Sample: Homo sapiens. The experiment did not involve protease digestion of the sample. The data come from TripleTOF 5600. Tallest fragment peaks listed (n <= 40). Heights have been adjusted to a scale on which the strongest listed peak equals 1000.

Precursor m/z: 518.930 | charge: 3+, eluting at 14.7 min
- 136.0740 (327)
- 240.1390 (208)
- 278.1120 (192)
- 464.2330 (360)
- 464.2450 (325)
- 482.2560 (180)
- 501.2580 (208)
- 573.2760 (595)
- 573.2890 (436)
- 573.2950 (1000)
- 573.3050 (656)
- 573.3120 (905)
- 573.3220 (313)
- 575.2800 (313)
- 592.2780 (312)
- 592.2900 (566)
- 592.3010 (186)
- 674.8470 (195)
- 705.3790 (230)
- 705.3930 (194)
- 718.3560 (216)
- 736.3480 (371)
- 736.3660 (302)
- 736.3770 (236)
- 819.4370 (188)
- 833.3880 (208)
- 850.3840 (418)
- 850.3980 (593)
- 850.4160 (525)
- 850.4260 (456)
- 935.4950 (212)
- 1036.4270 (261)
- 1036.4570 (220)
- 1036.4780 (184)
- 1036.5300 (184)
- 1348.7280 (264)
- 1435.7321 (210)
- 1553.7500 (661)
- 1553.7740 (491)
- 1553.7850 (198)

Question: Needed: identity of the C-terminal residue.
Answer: T = threonine.

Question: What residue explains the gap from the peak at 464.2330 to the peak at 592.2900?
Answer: Between the peaks lies a gap of 128.0570, matching glutamine (Q), for which the residue mass is 128.0586.

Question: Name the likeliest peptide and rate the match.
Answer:
#1 RTLSDYNIQKEST, 99%

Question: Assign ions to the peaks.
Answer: Imm-Y = 136.0740 | b2-H2O = 240.1390 | y4 = 464.2330 | b8++ = 482.2560 | b5 = 573.2950 | y5-NH3 = 575.2800 | y5 = 592.2900 | b11++ = 674.8470 | y6 = 705.3790 | b12++ = 718.3560 | b6 = 736.3660 | y7 = 819.4370 | b7-NH3 = 833.3880 | b7 = 850.3980 | b11 = 1348.7280 | b12 = 1435.7321

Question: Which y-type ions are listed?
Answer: y4, y5, y6 and y7.

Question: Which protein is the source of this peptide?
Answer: Ubiquitin-ribosomal protein eL40 fusion protein (UBA52, P62987), residues 54 to 66; the same sequence is also encoded elsewhere (other genes: 3).

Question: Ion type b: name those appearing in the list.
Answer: b5, b6, b7, b8, b11 and b12.